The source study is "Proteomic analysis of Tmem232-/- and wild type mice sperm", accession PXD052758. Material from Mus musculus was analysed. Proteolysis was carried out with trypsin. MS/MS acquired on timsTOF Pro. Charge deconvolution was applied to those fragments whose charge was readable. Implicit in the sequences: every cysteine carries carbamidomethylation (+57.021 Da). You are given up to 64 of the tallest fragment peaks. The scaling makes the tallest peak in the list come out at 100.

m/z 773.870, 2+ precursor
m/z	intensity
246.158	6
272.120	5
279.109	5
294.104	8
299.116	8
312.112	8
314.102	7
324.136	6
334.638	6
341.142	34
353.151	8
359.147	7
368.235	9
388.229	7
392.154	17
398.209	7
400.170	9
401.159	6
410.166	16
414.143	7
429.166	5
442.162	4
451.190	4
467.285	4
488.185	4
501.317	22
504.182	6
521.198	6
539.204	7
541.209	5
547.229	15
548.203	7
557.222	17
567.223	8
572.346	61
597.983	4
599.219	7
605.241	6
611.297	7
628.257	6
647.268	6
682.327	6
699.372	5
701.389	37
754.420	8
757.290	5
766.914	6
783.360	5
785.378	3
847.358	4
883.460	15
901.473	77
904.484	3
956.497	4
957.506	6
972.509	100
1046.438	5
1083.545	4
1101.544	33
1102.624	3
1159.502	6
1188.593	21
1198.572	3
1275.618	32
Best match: (ac)-AGTSSEAEAEALAAAR
P(correct): 99%
Mods: acetylation on the N-terminus; Chemical formula: C62H103N19O27; Theoretical neutral mass: 1545.7271 Da; Cleavages seen: 10 of 15; Order not shown by the fragments: A1-T3, E8-A9, A15-R16
Ions assigned:
y10	972.509
y9	901.473
y6	572.346
y7	701.389
b4-18	341.142
y11	1101.544
y13	1275.618
y5	501.317
y12	1188.593
b6-18	557.222
y9-18	883.460
y8-18	754.420
y4	388.229
b7-18	628.257
b12	1159.502
y2	246.158
b3	272.120
b8-18	757.290
b11	1046.438
y11-18	1083.545